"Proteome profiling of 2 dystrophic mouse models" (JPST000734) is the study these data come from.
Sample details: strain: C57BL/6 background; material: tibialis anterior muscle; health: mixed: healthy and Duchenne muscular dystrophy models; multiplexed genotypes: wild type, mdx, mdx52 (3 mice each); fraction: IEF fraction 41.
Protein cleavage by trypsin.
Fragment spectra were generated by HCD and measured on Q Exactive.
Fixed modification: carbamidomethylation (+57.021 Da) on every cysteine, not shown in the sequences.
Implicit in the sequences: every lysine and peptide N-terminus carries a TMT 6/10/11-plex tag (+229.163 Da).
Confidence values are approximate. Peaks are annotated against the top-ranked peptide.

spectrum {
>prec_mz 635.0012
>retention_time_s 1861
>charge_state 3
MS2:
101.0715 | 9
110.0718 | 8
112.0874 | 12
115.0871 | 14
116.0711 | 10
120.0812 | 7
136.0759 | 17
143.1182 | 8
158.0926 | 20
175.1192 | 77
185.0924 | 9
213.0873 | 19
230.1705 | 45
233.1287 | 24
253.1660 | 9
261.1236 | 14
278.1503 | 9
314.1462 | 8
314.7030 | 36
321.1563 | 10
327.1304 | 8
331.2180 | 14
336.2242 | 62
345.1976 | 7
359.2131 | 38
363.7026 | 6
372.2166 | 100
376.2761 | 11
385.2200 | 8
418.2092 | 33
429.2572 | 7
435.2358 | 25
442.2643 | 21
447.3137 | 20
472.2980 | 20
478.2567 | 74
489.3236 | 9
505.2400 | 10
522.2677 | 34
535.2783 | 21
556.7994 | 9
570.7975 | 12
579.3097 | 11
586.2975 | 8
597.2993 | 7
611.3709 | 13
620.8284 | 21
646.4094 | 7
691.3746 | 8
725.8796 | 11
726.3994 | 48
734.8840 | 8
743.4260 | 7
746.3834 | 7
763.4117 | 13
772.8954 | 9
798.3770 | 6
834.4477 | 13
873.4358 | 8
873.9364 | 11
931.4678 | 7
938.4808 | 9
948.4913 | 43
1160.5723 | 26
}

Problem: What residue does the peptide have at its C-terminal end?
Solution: Arginine, R.

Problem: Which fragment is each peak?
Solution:
- y1, 175.1192
- y3, 435.2358
- y4, 522.2677
- y6, 763.4117
- y7, 834.4477
- y8, 948.4913
- y10, 1160.5723
- y13 2+, 772.8954
- b1, 359.2131
- b2, 472.2980
- b3 2+, 314.7030
- b4, 743.4260
- b4 2+, 372.2166
- b6 2+, 478.2567
- b7 2+, 535.2783
- b8 2+, 570.7975
- b10 2+, 691.3746
- b11 2+, 734.8840
- y1-NH3, 158.0926
- y2-NH3, 321.1563
- y3-NH3, 418.2092
- y4-NH3, 505.2400
- y6-NH3, 746.3834
- y8-NH3, 931.4678
- b3-NH3, 611.3709
- b4-NH3, 726.3994
- b4-NH3 2+, 363.7026
- b6-NH3, 938.4808
- b11-H2O 2+, 725.8796
- a1, 331.2180
- internal-SP, 185.0924
- internal-DP, 213.0873
- internal-PY-CO, 233.1287
- internal-PY, 261.1236
- internal-NAQ, 314.1462
- internal-PDN, 327.1304
- internal-LRD, 385.2200
- imm Q, 101.0715
- imm R-NH3, 112.0874
- imm Y, 136.0759
- tag ion, 230.1705

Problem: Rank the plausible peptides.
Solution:
* ELRDPDNAQISPYR (99%)

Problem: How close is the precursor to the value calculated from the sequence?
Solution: The calculated m/z comes out at 635.0006, for an error of +1.0 ppm.